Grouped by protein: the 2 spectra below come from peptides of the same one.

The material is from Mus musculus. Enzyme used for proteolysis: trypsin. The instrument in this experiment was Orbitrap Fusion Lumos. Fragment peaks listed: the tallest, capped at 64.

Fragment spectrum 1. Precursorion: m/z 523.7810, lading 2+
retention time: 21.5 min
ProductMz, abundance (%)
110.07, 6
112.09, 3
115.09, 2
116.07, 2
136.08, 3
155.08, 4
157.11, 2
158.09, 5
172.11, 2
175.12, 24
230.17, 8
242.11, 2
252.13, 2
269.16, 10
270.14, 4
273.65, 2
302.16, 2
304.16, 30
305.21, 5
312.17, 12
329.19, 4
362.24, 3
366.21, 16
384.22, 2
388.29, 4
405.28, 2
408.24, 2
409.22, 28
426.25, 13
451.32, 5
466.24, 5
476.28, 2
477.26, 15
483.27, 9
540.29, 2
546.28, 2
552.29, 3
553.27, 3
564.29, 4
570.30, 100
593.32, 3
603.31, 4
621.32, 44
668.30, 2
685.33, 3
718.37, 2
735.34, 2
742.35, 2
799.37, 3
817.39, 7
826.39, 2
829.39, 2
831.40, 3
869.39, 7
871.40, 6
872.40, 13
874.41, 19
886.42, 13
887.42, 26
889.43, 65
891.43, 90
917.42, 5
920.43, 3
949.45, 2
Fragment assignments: 175.12 y1 +R; 329.19 y3 +PG; 426.25 y4 +P; 483.27 y5 +G; 570.30 y6 +S; 685.33 y7 +D; 362.24 b1 +(+304.21)-G; 477.26 b2 +D; 564.29 b3 +S; 621.32 b4 +G; 718.37 b5 +P; 157.11 y1-H2O; 158.09 y1-NH3; 312.17 y3-NH3; 408.24 y4-H2O; 409.22 y4-NH3; 466.24 y5-NH3; 552.29 y6-H2O; 553.27 y6-NH3; 668.30 y7-NH3; 546.28 b3-H2O; 603.31 b4-H2O; 593.32 a4; 155.08 GP internal; 242.11 SGP internal; 252.13 GPP internal; 112.09 immonium R-NH3; 305.21 tag ion
Best match: (+304.21)-GDSGPPGR, 99%

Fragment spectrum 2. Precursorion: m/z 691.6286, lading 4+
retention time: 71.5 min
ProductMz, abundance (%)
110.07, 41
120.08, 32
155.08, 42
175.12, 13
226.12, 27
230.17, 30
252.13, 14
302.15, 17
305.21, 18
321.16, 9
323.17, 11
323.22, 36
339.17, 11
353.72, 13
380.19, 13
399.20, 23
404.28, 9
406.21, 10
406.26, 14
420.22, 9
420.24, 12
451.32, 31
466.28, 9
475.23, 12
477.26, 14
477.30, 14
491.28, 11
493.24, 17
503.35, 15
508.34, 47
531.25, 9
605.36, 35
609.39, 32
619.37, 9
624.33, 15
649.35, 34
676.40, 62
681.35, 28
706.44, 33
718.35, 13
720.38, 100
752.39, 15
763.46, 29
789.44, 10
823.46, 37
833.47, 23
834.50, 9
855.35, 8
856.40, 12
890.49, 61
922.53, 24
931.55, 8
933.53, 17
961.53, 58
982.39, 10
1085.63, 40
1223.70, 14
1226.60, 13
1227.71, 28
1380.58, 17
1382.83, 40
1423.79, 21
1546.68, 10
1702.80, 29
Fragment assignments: 451.32 y1 +K(+304.21); 508.34 y2 +G; 609.39 y3 +T; 706.44 y4 +P; 353.72 y4²⁺; 763.46 y5 +G; 834.50 y6 +A; 931.55 y7 +P; 466.28 y7²⁺; 1085.63 y9 +PG; 1423.79 y13; 789.44 y15²⁺ +PG; 491.28 b2 +(+304.21)-GE; 649.35 b4 +TG; 720.38 b5 +A; 833.47 b6 +L; 890.49 b7 +G; 961.53 b8 +A; 933.53 a8; 226.12 GAP internal; 252.13 PGP internal; 323.17 PGAP internal; 339.17 PPGS internal; 380.19 PGAPG internal; 406.21 PGPPG internal; 493.24 PGPPGS internal; 305.21 tag ion
Best match: (+304.21)-GETGALGAPGAPGPPGSPGPAGPTGK(+304.21), 99%

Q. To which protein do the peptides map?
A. Collagen alpha-1(II) chain (Col2a1, P28481).

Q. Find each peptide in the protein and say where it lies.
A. GDSGPPGR (933-940), GETGALGAPGAPGPPGSPGPAGPTGK (1059-1084).

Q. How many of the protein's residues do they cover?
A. Coverage by residue: 34 of 1487 (2%).